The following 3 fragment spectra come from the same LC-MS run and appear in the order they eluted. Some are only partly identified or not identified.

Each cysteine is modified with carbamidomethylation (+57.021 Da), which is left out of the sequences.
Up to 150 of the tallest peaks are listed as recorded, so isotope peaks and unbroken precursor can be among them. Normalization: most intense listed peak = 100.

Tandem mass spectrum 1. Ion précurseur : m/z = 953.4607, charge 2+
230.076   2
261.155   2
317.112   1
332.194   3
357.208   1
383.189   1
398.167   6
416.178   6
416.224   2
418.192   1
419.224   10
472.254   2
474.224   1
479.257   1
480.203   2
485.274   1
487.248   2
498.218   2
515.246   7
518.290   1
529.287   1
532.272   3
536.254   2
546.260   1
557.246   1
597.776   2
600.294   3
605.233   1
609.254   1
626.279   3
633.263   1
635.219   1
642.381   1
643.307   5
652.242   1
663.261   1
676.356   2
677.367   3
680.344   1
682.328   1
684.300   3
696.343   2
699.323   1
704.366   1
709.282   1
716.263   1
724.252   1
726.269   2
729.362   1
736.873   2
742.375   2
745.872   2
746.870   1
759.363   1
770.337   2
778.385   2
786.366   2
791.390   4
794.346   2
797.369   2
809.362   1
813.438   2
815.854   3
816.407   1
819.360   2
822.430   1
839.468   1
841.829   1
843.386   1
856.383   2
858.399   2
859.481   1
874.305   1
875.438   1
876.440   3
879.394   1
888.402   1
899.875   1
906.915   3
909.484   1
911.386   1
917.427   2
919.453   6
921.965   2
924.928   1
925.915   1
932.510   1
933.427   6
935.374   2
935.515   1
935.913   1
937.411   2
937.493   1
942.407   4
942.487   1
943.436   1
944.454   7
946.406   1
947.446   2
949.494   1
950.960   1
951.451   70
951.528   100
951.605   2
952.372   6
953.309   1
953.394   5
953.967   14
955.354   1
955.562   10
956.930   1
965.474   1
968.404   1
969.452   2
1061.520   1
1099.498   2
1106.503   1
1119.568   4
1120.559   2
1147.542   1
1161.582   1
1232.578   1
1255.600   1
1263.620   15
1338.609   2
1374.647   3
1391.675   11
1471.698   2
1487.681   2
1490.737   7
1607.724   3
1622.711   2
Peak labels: 261.155 -> y2, 332.194 -> y3, 419.224 -> y4, 518.290 -> y5, 676.356 -> y7, 791.390 -> y8, 919.453 -> y9, 1119.568 -> y11, 1263.620 -> y13, 1391.675 -> y14, 696.343 -> y14(2+), 1490.737 -> y15, 745.872 -> y15(2+), 230.076 -> b2, 317.112 -> b3, 416.178 -> b4, 515.246 -> b5, 643.307 -> b6, 1487.681 -> b15, 1374.647 -> y14-17, 736.873 -> y15-18(2+), 398.167 -> b4-18, 498.218 -> b5-17, 626.279 -> b6-17, 682.328 -> b7-18, 770.337 -> b8-17, 856.383 -> b9-18, 969.452 -> b10-18, 487.248 -> a5, 944.454 -> prec-18(2+)
Top candidate: NDSVVQGSSLQN[+0.9840]GTVSANK
How sure: 98%
Runners-up: none found

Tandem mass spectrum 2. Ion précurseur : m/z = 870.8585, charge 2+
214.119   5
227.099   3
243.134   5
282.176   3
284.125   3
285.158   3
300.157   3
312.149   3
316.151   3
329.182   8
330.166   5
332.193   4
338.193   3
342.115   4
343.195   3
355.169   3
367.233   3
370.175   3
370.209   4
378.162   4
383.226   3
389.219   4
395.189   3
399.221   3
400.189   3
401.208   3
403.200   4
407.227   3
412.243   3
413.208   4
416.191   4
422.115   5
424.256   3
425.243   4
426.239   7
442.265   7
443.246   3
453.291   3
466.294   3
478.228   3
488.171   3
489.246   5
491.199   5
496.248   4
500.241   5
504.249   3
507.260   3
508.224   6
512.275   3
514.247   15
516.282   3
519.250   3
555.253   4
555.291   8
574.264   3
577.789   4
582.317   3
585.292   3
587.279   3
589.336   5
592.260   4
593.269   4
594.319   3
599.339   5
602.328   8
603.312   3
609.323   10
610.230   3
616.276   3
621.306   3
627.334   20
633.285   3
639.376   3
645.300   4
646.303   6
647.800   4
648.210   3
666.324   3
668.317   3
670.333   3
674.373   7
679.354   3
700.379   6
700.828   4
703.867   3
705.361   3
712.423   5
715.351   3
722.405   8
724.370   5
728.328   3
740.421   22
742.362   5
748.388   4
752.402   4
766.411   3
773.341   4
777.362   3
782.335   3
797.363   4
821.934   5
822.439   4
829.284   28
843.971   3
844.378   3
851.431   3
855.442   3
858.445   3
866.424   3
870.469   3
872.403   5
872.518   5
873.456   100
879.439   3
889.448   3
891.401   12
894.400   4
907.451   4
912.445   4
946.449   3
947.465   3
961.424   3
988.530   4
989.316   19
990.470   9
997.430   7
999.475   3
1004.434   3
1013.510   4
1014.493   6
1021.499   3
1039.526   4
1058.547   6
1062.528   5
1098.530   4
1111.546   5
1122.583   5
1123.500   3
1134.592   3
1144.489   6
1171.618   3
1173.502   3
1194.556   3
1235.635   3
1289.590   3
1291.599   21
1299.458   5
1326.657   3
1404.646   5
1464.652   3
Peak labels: 342.115 -> y2, 829.284 -> y6, 989.316 -> y7, 1299.458 -> y9, 329.182 -> b3, 442.265 -> b4, 589.336 -> b5, 752.402 -> b6, 912.445 -> b7, 424.256 -> b4-18, 425.243 -> b4-17
Top candidate: SIQIFYCPECTCY
How sure: 70%
Runners-up: none found

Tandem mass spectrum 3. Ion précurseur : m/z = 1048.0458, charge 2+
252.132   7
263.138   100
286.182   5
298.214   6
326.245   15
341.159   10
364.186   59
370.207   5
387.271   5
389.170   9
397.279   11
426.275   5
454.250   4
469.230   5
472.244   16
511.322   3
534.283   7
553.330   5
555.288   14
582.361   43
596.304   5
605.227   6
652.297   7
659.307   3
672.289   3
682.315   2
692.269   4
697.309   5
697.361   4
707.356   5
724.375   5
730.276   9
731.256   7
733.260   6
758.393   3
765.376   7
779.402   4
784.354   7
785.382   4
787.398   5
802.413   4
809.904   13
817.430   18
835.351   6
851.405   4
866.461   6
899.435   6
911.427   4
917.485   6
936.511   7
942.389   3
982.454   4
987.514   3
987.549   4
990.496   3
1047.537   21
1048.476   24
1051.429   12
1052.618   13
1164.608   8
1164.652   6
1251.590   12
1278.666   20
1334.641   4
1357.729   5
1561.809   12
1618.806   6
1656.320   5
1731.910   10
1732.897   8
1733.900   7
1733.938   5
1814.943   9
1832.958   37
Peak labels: 263.138 -> y2, 364.186 -> y3, 534.283 -> y5, 817.430 -> y7, 326.245 -> b3, 397.279 -> b4, 582.361 -> b6, 936.511 -> b9, 1164.608 -> b11, 1278.666 -> b12, 1561.809 -> b14, 1618.806 -> b15, 1731.910 -> b16, 1832.958 -> b17, 1357.729 -> b13-18, 1814.943 -> b17-18, 341.159 -> int. PWG, 370.207 -> int. IAGQ, 555.288 -> int. PWGIT
Top candidate: LVIAGQPEQLDNPWGITPF
How sure: 99%
Runners-up: none found

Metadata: The sample was obtained from Arabidopsis thaliana. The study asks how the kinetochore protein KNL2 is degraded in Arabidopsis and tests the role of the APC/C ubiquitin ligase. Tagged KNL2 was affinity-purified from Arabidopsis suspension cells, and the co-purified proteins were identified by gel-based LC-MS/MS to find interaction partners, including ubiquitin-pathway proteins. Sample conditions: extract: IgG bead affinity purification, in-gel tryptic digest. Proteins were subjected to digestion with trypsin. What were the spectra measured on? maXis.